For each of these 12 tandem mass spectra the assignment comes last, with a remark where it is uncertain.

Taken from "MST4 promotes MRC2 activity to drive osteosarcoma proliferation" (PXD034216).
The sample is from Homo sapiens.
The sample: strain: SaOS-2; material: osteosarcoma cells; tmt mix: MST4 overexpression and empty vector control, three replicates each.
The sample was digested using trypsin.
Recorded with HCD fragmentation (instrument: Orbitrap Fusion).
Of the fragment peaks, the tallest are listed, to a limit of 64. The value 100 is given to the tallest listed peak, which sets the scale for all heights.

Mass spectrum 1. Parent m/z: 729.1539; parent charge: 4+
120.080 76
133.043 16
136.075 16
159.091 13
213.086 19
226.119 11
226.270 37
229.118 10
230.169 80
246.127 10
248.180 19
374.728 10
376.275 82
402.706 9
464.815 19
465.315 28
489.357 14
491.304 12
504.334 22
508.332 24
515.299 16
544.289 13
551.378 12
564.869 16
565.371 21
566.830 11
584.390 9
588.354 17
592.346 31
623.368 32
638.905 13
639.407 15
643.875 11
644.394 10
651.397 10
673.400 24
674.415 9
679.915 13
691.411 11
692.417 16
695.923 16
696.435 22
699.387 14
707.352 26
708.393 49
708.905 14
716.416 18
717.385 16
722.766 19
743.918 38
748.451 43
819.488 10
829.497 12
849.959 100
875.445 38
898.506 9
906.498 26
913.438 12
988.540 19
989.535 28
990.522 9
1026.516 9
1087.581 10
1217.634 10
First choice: (tmt)-GLDWVK(tmt)EEAPDILC(cam)LQET(-h2o)K(tmt) (favoured, 70%) or (tmt)-GLDWVK(tmt)EEAPDILC(cam)LQE(-h2o)TK(tmt) (outside chance, 20%)
The site of the modification is ambiguous.
Source protein: DNA repair nuclease/redox regulator APEX1 (APEX1, P27695)
Peaks accounted for for the leading candidate: Imm-C(cam) = 133.043, Imm-W = 159.091, whole tag = 230.169, y1 = 376.275, b3 = 515.299, y3 = 588.354, b7(2+) = 643.875, y4-NH3 = 699.387, b8(2+) = 708.393, y4 = 716.416, b9(2+) = 743.918, y5 = 829.497, b11(2+) = 849.959, b12(2+) = 906.498, y6 = 989.535

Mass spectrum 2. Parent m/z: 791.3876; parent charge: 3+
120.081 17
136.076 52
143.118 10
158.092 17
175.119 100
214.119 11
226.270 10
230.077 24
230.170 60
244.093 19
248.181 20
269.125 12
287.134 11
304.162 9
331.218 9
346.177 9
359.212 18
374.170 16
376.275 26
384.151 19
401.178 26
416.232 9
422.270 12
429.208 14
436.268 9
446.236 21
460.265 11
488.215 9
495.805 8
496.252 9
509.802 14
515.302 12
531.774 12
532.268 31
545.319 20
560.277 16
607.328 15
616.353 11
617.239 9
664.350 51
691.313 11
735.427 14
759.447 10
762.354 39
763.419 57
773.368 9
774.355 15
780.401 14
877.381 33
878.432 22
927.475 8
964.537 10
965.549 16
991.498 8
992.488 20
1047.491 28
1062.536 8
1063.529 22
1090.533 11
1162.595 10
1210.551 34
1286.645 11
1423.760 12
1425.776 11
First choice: (tmt)-ETFGVN(deam)NAVYGIDAMNPSSR (favoured, 75%) or (tmt)-ETFGVNN(deam)AVYGIDAMNPSSR (outside chance, 10%) or (tmt)-ETFGVNNAVYGIDAMNPSSR isolated at M+1 (outside chance, 10%)
Source protein: Eukaryotic translation initiation factor 3 subunit J (EIF3J, O75822)
Peaks accounted for for the leading candidate: Imm-F = 120.081, Imm-Y = 136.076, y1-NH3 = 158.092, y1 = 175.119, internal-N(deam)N = 230.077, whole tag = 230.170, a1 = 331.218, b1 = 359.212, y4-NH3 = 429.208, y4 = 446.236, b2 = 460.265, y5 = 560.277, b3 = 607.328, b4 = 664.350, y6 = 691.313, a5 = 735.427, y7 = 762.354, b5 = 763.419, y8 = 877.381, b7 = 992.488, y10 = 1047.491, b8 = 1063.529, b9 = 1162.595, y11 = 1210.551

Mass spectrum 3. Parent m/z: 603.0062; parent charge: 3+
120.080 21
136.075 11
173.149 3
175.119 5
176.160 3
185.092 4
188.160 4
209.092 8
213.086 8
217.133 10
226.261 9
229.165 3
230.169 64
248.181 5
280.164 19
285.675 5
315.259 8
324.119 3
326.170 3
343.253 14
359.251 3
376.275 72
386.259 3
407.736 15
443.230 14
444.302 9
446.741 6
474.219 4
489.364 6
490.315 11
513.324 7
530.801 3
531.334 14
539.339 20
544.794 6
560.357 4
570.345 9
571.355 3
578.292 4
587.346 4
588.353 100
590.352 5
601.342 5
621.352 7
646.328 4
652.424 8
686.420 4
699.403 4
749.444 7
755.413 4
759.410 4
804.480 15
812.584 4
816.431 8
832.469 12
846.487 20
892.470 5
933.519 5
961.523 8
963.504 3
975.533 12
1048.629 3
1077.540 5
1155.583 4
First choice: (tmt)-ITSGPFEPD(-h2o)LYK(tmt) (probable, 90%)
Precursor error: -0.1 ppm; Matched intensity: 66%; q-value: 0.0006; Source protein: Proliferation-associated protein 2G4 (PA2G4, Q9UQ80)
Peaks accounted for: Imm-F = 120.080, Imm-Y = 136.075, whole tag = 230.169, a1 = 315.259, internal-EPD(-h2o) = 324.119, b1 = 343.253, y1-NH3 = 359.251, y1 = 376.275, b2 = 444.302, b3-H2O = 513.324, b3 = 531.334, y2 = 539.339, a4 = 560.357, b4-H2O = 570.345, b4 = 588.353, y3 = 652.424, y4 = 749.444, a6 = 804.480, b6 = 832.469, y5 = 846.487, a7 = 933.519, b7 = 961.523, y6 = 975.533, b9 = 1155.583

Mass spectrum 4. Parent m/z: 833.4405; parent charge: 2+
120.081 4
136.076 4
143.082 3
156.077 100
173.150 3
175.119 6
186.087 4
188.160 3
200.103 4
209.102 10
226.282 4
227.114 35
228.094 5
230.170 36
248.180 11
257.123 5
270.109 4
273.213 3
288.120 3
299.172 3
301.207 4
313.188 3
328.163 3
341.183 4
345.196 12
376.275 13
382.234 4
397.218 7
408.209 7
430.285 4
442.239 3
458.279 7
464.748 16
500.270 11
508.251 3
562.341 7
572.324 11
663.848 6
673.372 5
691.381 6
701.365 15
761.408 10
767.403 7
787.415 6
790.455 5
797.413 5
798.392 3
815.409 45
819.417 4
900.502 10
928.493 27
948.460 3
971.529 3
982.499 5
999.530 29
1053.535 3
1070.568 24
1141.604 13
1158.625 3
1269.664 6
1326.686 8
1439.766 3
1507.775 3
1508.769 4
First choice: (tmt)-DLNENLAAAQGLAH (secure, 99%)
Precursor error: -1.2 ppm; Matched intensity: 72%; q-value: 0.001; Source protein: StAR-related lipid transfer protein 13 (STARD13, Q9Y3M8)
Peaks accounted for: internal-AA = 143.082, y1 = 156.077, internal-QG = 186.087, internal-AQ = 200.103, y2-H2O = 209.102, y2 = 227.114, whole tag = 230.170, internal-AQG = 257.123, internal-NLA = 299.172, internal-AAQG = 328.163, b1 = 345.196, y4 = 397.218, a2 = 430.285, b2 = 458.279, y5-NH3 = 508.251, b3 = 572.324, a4 = 673.372, b4 = 701.365, a5 = 787.415, b5 = 815.409, a6 = 900.502, b6 = 928.493, a7 = 971.529, b7-NH3 = 982.499, b7 = 999.530, b8-NH3 = 1053.535, b8 = 1070.568, b9 = 1141.604, b10 = 1269.664, b11 = 1326.686, b12 = 1439.766

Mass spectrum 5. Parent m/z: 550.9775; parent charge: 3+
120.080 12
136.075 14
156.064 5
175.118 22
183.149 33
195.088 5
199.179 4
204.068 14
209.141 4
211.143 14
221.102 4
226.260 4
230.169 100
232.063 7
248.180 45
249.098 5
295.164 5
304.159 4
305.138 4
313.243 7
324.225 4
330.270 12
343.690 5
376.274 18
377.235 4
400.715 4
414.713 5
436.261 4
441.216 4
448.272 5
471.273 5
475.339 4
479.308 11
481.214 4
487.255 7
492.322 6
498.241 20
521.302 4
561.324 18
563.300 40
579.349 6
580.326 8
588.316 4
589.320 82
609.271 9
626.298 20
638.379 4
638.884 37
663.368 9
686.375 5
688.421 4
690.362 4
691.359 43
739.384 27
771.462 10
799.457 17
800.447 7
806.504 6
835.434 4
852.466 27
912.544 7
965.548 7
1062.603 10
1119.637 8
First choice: (tmt)-MK(succ)PILLQGHER (probable, 90%)
Precursor error: -1.2 ppm; Matched intensity: 48%; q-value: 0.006; Source protein: Eukaryotic translation initiation factor 3 subunit I (EIF3I, Q13347)
Peaks accounted for: y1 = 175.118, whole tag = 230.169, b2(2+) = 295.164, y2 = 304.159, y5-NH3(2+) = 305.138, internal-PIL = 324.225, b3(2+) = 343.690, y3 = 441.216, y4-NH3 = 481.214, y4 = 498.241, a2 = 561.324, b2 = 589.320, y5-NH3 = 609.271, y5 = 626.298, b3 = 686.375, y6 = 739.384, a4 = 771.462, b4 = 799.457, y7-NH3 = 835.434, y7 = 852.466, b5 = 912.544, y8 = 965.548, y9 = 1062.603

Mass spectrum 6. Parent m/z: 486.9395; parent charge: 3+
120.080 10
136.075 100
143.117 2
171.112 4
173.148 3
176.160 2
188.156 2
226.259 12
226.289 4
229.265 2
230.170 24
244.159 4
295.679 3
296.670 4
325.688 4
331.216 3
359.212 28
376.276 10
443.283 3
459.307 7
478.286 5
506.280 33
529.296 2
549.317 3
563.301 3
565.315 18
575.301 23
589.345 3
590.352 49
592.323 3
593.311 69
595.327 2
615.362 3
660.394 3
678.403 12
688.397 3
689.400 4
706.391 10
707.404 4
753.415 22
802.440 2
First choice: (tmt)-EFSIYMT(-h2o)K(tmt) (probable, 90%)
Precursor error: -1.9 ppm; Matched intensity: 84%; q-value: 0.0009; Source protein: Aspartate aminotransferase, mitochondrial (GOT2, P00505)
Peaks accounted for: Imm-F = 120.080, Imm-Y = 136.075, whole tag = 230.170, y3(2+) = 295.679, a1 = 331.216, b1 = 359.212, y1 = 376.276, y2 = 459.307, a2 = 478.286, b2 = 506.280, a3 = 565.315, b3-H2O = 575.301, y3 = 590.352, b3 = 593.311, a4 = 678.403, b4 = 706.391, y4 = 753.415

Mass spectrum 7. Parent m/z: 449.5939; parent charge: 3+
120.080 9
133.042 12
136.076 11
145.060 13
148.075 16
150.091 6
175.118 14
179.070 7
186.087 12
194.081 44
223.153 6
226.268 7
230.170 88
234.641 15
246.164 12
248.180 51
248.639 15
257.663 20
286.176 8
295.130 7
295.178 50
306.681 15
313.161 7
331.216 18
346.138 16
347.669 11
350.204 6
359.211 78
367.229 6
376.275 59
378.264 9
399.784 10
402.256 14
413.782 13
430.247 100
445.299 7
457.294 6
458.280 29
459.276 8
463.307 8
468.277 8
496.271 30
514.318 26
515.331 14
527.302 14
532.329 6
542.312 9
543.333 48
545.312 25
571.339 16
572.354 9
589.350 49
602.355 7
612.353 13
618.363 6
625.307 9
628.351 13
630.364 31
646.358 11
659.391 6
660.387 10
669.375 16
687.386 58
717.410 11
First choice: (tmt)-EALSGAGS(-h2o)SK(tmt) (favoured, 65%) or (tmt)-EALSGAGSS(-h2o)K(tmt) (outside chance, 25%)
The site of the modification is ambiguous.
Source protein: Chromodomain-helicase-DNA-binding protein 1 (CHD1, O14646)
Peaks accounted for for the leading candidate: internal-SG = 145.060, internal-GAG = 186.087, y2-H2O(2+) = 223.153, whole tag = 230.170, y3-H2O(2+) = 257.663, y4-H2O(2+) = 286.176, y4(2+) = 295.178, a1 = 331.216, y6-H2O(2+) = 350.204, b1 = 359.211, y1 = 376.275, a2 = 402.256, b2 = 430.247, y2-H2O = 445.299, y2 = 463.307, y3-H2O = 514.318, y3 = 532.329, b3 = 543.333, y4-H2O = 571.339, y4 = 589.350, b4-H2O = 612.353, b4 = 630.364, a5 = 659.391, y5 = 660.387, b5-H2O = 669.375, b5 = 687.386, y6 = 717.410

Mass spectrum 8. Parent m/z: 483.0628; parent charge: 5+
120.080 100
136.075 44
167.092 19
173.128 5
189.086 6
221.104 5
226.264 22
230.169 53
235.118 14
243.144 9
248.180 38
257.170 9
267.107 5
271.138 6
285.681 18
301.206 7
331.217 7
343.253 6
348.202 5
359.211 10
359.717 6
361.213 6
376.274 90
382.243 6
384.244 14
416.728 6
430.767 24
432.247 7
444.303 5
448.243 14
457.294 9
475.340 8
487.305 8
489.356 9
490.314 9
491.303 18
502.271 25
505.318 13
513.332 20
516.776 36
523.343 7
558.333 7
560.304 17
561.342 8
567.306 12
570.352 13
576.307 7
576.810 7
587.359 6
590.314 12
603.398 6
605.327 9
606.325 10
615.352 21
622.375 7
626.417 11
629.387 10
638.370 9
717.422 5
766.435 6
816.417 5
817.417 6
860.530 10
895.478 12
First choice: (tmt)-TLNAHEHFVTSLDFH(cam)K(tmt) (favoured, 75%) or none of these (outside chance, 25%)
Peaks accounted for: Imm-F = 120.080, whole tag = 230.169, y2(2+) = 285.681, b1 = 331.217, y3(2+) = 359.211, y1 = 376.274, y4(2+) = 416.728, b2 = 444.303, b6(2+) = 448.243, b7(2+) = 516.776, y7(2+) = 567.306, y2 = 570.352, b8(2+) = 590.314, b4 = 629.387, y3 = 717.422, b5 = 766.435, b6 = 895.478

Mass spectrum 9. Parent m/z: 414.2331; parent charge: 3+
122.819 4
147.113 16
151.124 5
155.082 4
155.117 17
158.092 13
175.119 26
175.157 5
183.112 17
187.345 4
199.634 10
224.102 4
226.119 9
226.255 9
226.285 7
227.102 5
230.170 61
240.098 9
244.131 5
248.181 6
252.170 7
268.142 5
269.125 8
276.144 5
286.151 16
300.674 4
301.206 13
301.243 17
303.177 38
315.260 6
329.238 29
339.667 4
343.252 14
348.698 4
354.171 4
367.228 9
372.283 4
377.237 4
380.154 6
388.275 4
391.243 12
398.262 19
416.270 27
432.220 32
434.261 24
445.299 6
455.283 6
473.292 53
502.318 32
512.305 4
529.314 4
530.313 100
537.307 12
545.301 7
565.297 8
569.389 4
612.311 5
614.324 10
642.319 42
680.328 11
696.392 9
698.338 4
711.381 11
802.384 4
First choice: (tmt)-VSGGPS(-h2o)LEQR (probable, 90%)
Precursor error: +0.0 ppm; Matched intensity: 64%; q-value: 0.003; Source protein: Eukaryotic translation initiation factor 3 subunit L (EIF3L, Q9Y262)
Peaks accounted for: internal-GP = 155.082, internal-S(-h2o)L-CO = 155.117, y1-NH3 = 158.092, y1 = 175.119, internal-S(-h2o)L = 183.112, internal-GPS(-h2o) = 224.102, whole tag = 230.170, y2-NH3 = 286.151, a1 = 301.243, y2 = 303.177, b1 = 329.238, a2 = 388.275, b2-H2O = 398.262, b2 = 416.270, y3 = 432.220, a3 = 445.299, b3-H2O = 455.283, b3 = 473.292, a4 = 502.318, b4-H2O = 512.305, b4 = 530.313, y4 = 545.301, y5 = 614.324, b6 = 696.392, y6 = 711.381

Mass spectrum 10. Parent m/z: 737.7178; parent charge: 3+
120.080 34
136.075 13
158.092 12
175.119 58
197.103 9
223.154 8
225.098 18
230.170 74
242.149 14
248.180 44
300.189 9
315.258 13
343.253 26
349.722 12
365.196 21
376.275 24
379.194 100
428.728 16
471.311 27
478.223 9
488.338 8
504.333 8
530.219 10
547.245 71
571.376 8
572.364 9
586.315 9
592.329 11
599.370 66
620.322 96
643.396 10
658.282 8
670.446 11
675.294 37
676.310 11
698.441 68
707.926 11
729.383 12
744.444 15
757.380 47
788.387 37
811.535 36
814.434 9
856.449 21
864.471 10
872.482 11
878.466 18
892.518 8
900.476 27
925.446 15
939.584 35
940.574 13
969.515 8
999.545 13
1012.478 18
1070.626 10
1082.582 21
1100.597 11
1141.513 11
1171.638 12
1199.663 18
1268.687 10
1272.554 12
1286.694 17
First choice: (tmt)-LQQVLQMESHIQS(-h2o)TSDR (favoured, 65%) or (tmt)-LQQVLQMESHIQST(-h2o)SDR (outside chance, 10%) or (tmt)-LQQVLQMESHIQSTS(-h2o)DR (outside chance, 10%) or none of these (outside chance, 15%)
The site of the modification is ambiguous.
Source protein: Importin subunit beta-1 (KPNB1, Q14974)
Peaks accounted for for the leading candidate: y1-NH3 = 158.092, y1 = 175.119, internal-SH-CO = 197.103, internal-SH = 225.098, whole tag = 230.170, internal-LQ = 242.149, a1 = 315.258, b1 = 343.253, b2 = 471.311, y4 = 478.223, y5-NH3 = 530.219, y5 = 547.245, a3 = 571.376, b3 = 599.370, y6-NH3 = 658.282, a4 = 670.446, b4 = 698.441, y7 = 788.387, y8 = 925.446, b6 = 939.584, y9 = 1012.478, b7 = 1070.626, y10 = 1141.513, b8 = 1199.663, b9-H2O = 1268.687, y11 = 1272.554, b9 = 1286.694

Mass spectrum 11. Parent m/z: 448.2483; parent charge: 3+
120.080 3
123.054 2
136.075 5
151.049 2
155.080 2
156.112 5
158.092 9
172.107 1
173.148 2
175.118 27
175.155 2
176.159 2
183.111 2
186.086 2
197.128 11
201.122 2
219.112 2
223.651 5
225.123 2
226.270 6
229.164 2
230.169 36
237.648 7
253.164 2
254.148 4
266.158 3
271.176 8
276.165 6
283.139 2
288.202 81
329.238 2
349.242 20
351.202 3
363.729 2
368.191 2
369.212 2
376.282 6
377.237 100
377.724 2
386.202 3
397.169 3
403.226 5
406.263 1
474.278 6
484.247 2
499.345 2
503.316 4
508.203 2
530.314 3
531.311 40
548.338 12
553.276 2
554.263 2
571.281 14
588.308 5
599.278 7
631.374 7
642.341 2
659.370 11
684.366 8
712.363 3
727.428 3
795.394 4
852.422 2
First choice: (tmt)-FPGQLN(-nh3)ADLR (favoured, 70%) or none of these (outside chance, 30%)
Peaks accounted for: Imm-F = 120.080, internal-PG = 155.080, y1-NH3 = 158.092, y1 = 175.118, internal-GQ = 186.086, whole tag = 230.169, y2-NH3 = 271.176, internal-PGQ = 283.139, y2 = 288.202, a1 = 349.242, b1 = 377.237, y3-NH3 = 386.202, internal-LN(-nh3)AD = 397.169, y3 = 403.226, a3 = 503.316, b3 = 531.311, y5-H2O = 553.276, y5 = 571.281, a4 = 631.374, b4-NH3 = 642.341, b4 = 659.370, y6 = 684.366, y7-NH3 = 795.394, y8-NH3 = 852.422

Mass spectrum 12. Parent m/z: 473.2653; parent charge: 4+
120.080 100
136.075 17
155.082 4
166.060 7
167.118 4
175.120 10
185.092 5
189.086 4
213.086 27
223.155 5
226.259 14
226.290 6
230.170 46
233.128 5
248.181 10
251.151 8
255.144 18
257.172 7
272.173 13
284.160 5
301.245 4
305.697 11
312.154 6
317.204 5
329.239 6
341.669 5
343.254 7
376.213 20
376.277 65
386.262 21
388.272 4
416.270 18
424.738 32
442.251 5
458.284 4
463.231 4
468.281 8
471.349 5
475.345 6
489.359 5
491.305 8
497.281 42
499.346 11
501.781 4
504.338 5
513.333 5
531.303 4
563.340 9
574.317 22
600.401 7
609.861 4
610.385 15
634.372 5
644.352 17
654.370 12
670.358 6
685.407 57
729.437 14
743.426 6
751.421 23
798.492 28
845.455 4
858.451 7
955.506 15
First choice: (tmt)-VGLADLHPDVFAT(-h2o)APR (probable, 85%) or none of these (outside chance, 15%)
Precursor error: -2.2 ppm; Matched intensity: 56%; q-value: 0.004; Source protein: Large ribosomal subunit protein uL4m (MRPL4, Q9BYD3)
Peaks accounted for: Imm-F = 120.080, internal-AT(-h2o) = 155.082, y1 = 175.120, internal-PD-CO = 185.092, internal-PD = 213.086, internal-LH-CO = 223.155, whole tag = 230.170, internal-LH = 251.151, y2-NH3 = 255.144, y2 = 272.173, a1 = 301.245, internal-PDV = 312.154, b1 = 329.239, b2 = 386.262, internal-DLHP = 463.231, b7(2+) = 468.281, a3 = 471.349, y5 = 497.281, b3 = 499.346, b9(2+) = 574.317, y6 = 644.352, b5 = 685.407, y7 = 743.426, b6 = 798.492, y8 = 858.451, y9 = 955.506